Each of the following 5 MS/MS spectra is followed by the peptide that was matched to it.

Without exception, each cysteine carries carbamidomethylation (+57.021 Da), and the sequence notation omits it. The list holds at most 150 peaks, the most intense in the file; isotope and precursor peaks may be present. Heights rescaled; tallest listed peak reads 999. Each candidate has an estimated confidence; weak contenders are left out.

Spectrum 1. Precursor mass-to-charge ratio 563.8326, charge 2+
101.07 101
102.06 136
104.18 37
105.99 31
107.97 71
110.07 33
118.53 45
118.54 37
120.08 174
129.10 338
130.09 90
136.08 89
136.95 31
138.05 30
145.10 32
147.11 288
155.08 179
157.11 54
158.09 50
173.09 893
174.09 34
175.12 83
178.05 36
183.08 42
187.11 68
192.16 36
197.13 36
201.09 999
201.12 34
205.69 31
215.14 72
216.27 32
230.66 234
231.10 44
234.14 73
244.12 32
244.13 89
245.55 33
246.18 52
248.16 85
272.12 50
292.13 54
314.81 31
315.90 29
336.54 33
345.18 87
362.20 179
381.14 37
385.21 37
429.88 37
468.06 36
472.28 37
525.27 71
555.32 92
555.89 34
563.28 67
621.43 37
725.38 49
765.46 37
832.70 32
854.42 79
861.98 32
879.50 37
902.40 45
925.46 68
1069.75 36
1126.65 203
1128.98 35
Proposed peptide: RPTSLPLNTK
Conf.: good
Modified residues: none
Species: Mus musculus
Assigned peaks: 147.11: y(1), 248.16: y(2), 362.20: y(3), 555.32: b(5), 765.46: b(7), 879.50: b(8), 129.10: y(1)-H2O, 130.09: y(1)-NH3, 345.18: y(3)-NH3, 1126.65: precursor

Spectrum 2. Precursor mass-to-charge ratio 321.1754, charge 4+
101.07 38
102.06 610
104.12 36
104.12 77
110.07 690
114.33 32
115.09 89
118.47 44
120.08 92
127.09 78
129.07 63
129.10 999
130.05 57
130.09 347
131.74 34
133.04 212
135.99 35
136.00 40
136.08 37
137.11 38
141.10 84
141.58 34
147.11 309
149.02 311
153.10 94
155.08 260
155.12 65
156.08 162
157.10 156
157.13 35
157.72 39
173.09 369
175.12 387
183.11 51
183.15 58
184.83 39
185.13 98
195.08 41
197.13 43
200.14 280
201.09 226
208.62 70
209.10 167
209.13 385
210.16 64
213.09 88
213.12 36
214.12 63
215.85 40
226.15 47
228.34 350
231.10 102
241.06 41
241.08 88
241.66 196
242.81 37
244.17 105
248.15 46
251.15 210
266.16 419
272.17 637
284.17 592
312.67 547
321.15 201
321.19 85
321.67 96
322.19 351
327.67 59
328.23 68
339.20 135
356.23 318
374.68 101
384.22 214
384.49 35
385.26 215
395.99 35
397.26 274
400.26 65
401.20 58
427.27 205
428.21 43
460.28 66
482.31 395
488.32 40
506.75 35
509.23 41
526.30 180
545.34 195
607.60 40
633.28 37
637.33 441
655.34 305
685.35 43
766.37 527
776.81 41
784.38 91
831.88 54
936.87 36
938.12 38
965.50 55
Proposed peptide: AKVGAAEEELHK
Conf.: firm
Modified residues: none
Species: Mus musculus
Assigned peaks: 147.11: y(1), 284.17: y(2), 397.26: y(3), 526.30: y(4), 655.34: y(5), 784.38: y(6), 428.21: y(7)^2+, 200.14: b(2), 356.23: b(4), 427.27: b(5), 129.10: y(1)-H2O, 130.09: y(1)-NH3, 266.16: y(2)-H2O, 637.33: y(5)-H2O, 766.37: y(6)-H2O, 183.11: b(2)-NH3, 141.10: b(3)-H2O^2+, 339.20: b(4)-NH3, 328.23: a(4), 509.23: internal-EELH, 102.06: immonium E, 110.07: immonium H

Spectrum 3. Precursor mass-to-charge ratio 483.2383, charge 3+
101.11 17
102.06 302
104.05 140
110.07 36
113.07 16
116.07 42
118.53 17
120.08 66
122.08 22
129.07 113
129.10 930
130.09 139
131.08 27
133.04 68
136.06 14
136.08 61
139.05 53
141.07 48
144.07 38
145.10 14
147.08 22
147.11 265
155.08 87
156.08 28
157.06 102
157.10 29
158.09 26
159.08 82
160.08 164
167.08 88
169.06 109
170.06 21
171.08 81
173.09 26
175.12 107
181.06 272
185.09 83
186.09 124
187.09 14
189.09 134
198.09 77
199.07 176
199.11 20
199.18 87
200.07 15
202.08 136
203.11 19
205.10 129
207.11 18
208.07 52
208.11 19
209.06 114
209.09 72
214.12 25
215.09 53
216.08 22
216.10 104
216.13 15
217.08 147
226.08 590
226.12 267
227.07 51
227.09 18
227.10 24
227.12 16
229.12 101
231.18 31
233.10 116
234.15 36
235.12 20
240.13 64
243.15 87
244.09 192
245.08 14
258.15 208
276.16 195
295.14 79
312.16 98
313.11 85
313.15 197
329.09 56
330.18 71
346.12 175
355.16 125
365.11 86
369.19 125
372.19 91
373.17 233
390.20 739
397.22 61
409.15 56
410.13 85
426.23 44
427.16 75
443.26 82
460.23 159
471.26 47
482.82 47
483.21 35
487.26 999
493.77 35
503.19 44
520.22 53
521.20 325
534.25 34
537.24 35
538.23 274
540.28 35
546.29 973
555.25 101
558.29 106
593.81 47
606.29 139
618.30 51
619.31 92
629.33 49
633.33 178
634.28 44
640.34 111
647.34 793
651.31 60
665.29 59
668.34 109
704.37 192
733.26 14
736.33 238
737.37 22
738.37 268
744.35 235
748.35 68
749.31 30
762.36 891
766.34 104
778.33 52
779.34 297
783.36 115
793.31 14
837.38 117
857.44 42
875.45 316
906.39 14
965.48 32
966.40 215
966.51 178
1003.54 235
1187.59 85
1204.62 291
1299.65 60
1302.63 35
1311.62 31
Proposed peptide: ENSNKIDTGVNEK
Conf.: firm
Modified residues: none
Species: Mus musculus
Assigned peaks: 147.11: y(1), 276.16: y(2), 390.20: y(3), 546.29: y(5), 647.34: y(6), 762.36: y(7), 875.45: y(8), 1003.54: y(9), 1204.62: y(11), 244.09: b(2), 129.10: y(1)-H2O, 130.09: y(1)-NH3, 258.15: y(2)-H2O, 372.19: y(3)-H2O, 373.17: y(3)-NH3, 471.26: y(4)-H2O, 629.33: y(6)-H2O, 744.35: y(7)-H2O, 857.44: y(8)-H2O, 1187.59: y(11)-NH3, 593.81: y(11)-H2O^2+, 226.08: b(2)-H2O, 227.07: b(2)-NH3, 313.11: b(3)-H2O, 427.16: b(4)-H2O, 555.25: b(5)-H2O, 668.34: b(6)-H2O, 783.36: b(7)-H2O, 102.06: a(1), 216.10: a(2), 131.08: internal-TG-CO, 141.07: internal-TG-H2O, 157.10: internal-GV, 159.08: internal-TG, 189.09: internal-DT-CO, 199.07: internal-DT-H2O, 202.08: internal-NS, 214.12: internal-VN, 217.08: internal-DT, 229.12: internal-ID, 243.15: internal-NK, 330.18: internal-SNK, 443.26: internal-SNKI, 101.11: immonium K, 200.07: internal-DT-H2O iso1, 227.09: b(2)-H2O iso1

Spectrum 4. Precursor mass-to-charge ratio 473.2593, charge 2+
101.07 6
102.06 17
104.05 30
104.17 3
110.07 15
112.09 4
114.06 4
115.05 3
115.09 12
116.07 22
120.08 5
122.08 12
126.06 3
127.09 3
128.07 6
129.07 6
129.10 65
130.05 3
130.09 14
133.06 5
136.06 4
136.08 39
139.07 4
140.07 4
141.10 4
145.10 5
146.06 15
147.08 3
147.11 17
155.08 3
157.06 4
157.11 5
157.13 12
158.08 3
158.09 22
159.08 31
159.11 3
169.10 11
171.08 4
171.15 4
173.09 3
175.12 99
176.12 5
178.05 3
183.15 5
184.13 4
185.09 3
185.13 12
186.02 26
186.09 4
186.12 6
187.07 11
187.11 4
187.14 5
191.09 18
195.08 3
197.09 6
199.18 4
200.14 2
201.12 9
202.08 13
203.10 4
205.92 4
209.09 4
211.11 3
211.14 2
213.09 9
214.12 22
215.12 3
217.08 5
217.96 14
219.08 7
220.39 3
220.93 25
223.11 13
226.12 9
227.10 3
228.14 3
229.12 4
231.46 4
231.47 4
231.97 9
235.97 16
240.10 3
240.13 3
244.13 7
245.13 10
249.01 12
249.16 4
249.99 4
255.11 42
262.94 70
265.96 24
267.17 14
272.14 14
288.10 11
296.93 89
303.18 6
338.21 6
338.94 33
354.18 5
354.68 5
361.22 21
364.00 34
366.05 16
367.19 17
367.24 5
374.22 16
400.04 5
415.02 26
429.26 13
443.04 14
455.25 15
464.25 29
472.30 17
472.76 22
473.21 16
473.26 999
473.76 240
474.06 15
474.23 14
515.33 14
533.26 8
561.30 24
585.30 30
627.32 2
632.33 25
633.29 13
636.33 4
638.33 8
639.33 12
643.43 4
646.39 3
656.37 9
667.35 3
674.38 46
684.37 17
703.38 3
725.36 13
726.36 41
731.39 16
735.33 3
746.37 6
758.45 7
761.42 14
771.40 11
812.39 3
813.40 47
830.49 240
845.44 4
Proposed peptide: DRLAEVSR
Conf.: firm
Modified residues: none
Assigned peaks: 175.12: y(1), 361.22: y(3), 561.30: y(5), 674.38: y(6), 830.49: y(7), 272.14: b(2), 585.30: b(5), 684.37: b(6), 771.40: b(7), 157.11: y(1)-H2O, 158.09: y(1)-NH3, 245.13: y(2)-NH3, 656.37: y(6)-H2O, 255.11: b(2)-NH3, 464.25: precursor-H2O^2+, 473.26: precursor^2+, 102.06: immonium E, 112.09: immonium R-NH3, 176.12: y(1) iso1, 473.76: precursor^2+ iso1

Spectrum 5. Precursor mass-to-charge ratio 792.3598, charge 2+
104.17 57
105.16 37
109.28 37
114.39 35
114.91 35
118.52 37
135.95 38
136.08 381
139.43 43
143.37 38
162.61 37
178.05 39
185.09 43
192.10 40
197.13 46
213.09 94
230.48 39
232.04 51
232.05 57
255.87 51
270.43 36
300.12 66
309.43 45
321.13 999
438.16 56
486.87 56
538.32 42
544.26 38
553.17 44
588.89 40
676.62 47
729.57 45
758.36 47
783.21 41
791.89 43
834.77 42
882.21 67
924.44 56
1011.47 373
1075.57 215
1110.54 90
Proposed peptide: DPSSSVSGTFGCLGGR
Conf.: good
Modified residues: only the fixed ones
Species: Mus musculus
Assigned peaks: 924.44: y(9), 1011.47: y(10), 1110.54: y(11), 213.09: b(2), 300.12: b(3), 185.09: a(2)

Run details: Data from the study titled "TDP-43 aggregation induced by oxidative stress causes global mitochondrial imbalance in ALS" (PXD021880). Sample species: Mus musculus. Digestion of the proteins employed trypsin. The mass spectrometer was Q Exactive HF. Charge deconvolution was applied to those fragments whose charge was readable.